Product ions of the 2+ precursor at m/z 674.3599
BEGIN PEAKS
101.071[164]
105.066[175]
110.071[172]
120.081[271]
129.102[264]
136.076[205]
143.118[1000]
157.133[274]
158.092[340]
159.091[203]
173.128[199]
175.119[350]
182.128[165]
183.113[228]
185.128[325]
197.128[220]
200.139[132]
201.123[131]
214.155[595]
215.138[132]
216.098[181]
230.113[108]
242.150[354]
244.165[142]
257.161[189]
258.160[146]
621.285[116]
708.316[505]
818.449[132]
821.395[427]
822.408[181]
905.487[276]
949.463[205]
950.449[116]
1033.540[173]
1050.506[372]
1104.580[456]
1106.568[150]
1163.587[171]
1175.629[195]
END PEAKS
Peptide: ALLTQLSESTER (almost certain)
Elemental formula: C56H98N16O22; Monoisotopic mass: 1346.7042 Da; Cleavages seen: 7 of 11; Residues whose order the peaks leave open: A1-L2, E8-E11
Assigned peaks:
175.119  y(1) +R
621.285  y(5)
708.316  y(6) +S
821.395  y(7) +L
949.463  y(8) +Q
1050.506  y(9) +T
1163.587  y(10) +L
185.128  b(2) +AL
158.092  y(1)-NH3
157.133  a(2)
101.071  imm Q

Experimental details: Enzyme: trypsin. MS2 spectra: HCD, acquired on Q Exactive.